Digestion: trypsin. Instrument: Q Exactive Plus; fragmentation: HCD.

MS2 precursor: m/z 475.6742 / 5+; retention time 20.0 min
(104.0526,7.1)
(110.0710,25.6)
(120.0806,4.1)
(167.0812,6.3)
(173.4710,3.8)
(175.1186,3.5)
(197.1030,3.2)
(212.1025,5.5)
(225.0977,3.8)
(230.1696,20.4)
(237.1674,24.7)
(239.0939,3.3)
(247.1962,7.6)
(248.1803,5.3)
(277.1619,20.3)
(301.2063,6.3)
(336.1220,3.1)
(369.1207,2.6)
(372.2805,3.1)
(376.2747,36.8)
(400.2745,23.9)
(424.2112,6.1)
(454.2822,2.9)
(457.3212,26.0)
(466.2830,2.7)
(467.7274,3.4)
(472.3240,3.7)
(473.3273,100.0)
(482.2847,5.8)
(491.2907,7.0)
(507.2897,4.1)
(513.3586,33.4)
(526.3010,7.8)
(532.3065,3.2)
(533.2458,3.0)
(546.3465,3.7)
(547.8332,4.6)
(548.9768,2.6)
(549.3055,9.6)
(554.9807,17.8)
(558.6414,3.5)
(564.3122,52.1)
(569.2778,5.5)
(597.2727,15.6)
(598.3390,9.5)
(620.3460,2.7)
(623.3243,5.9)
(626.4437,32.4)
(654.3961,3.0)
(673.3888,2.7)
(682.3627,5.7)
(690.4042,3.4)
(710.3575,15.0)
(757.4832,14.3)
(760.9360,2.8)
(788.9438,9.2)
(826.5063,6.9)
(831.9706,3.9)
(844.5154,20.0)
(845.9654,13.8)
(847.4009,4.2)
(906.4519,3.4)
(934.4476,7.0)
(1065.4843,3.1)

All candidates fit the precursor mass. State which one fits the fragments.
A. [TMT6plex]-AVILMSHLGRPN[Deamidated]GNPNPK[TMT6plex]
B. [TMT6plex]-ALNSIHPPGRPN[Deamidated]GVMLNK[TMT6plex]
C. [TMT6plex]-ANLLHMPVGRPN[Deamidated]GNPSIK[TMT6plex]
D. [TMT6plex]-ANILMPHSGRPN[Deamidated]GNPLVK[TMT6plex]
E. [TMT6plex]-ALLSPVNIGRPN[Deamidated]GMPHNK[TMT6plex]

Best fit: A
The counts of b and y ions that match are 17 for A, 2 for B, 3 for C, 2 for D and 2 for E.

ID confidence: highly likely, 90%
Peak labels:
376.27 → y1
473.33 → y2
237.17 → y2(2+)
301.21 → b1
400.27 → b2
513.36 → b3
626.44 → b4
757.48 → b5
844.52 → b6
491.29 → b7(2+)
547.83 → b8(2+)
654.40 → b10(2+)
507.29 → b12(3+)
788.94 → b13(2+)
526.30 → b13(3+)
845.97 → b14(2+)
564.31 → b14(3+)
826.51 → b6-18
482.28 → b7-18(2+)
372.28 → a2
197.10 → int SH-28
212.10 → int NP
225.10 → int SH
104.05 → imm M
110.07 → imm H
230.17 → tag ion